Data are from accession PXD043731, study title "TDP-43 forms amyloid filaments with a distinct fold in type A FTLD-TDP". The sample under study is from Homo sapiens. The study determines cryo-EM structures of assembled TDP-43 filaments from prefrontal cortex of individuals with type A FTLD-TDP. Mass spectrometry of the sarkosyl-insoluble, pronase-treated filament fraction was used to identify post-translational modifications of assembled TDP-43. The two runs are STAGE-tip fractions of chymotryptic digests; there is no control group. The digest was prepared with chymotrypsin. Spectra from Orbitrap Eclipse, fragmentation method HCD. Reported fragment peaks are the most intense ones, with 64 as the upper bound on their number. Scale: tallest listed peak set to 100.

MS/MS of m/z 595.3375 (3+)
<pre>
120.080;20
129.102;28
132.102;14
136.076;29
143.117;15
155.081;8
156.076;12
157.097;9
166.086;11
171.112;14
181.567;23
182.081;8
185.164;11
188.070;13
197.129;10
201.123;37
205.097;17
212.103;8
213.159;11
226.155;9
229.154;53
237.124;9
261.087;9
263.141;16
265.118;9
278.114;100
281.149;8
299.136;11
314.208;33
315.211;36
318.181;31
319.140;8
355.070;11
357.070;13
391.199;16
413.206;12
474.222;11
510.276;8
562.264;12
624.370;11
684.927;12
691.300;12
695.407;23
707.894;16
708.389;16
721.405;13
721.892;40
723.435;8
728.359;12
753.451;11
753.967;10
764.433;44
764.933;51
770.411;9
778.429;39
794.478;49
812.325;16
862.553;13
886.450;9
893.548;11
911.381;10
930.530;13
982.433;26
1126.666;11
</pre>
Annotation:
  132.102 y1
  136.076 Y immonium
  229.154 y2
  261.087 b2-H2O
  413.206 b7^2+
  684.927 y13^2+
  721.892 b13^2+
  728.359 b6
  753.451 y14^2+
  778.429 b14^2+
  862.553 y8
Candidate: DYHGRVPPPPRAVIPL
Estimated probability: 99%
Mods: none
Elemental formula: C83H130N24O20
Error: +0.8 ppm
Share of listed intensity explained: 20%
From protein: RNA-binding Raly-like protein (RALYL, Q86SE5)
Organism: Homo sapiens